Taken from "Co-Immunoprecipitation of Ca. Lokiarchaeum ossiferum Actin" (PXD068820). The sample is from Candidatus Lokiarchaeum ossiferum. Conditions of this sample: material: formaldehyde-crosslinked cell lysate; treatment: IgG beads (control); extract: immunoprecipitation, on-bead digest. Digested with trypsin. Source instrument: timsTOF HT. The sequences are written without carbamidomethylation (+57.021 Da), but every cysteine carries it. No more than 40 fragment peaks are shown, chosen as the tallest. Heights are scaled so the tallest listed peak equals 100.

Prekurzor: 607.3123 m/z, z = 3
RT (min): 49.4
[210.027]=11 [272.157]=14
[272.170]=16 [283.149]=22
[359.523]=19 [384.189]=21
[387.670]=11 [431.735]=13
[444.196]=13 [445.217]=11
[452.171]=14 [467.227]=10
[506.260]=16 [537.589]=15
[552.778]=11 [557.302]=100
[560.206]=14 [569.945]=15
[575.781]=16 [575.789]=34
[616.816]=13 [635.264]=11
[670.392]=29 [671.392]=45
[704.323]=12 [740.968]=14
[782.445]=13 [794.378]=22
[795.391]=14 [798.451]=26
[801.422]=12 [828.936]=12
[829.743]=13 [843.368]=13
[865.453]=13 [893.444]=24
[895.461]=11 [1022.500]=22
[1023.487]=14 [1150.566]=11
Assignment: YFRPTEVEQLLGDPR
ID confidence: 0.99
Alternative assignments: -
Modified residues: none
Formula: C82H126N22O25
Mass error: -6.2 ppm
Matched intensity: 42%
Backbone bonds with an ion: 7 of 14
Organism: Candidatus Lokiarchaeum
Observed mass: 1818.915 Da
Order not shown by the fragments: F2-E6, L11-D13, P14-R15
Ion assignments: 557.30 = y5 | 670.39 = y6 | 798.45 = y7 | 893.44 = b7 | 283.15 = a2 | 794.38 = b6 | 1022.50 = b8 | 575.78 = b9(2+) | 272.17 = y2 | 865.45 = a7 | 828.94 = y14(2+) | 1150.57 = b9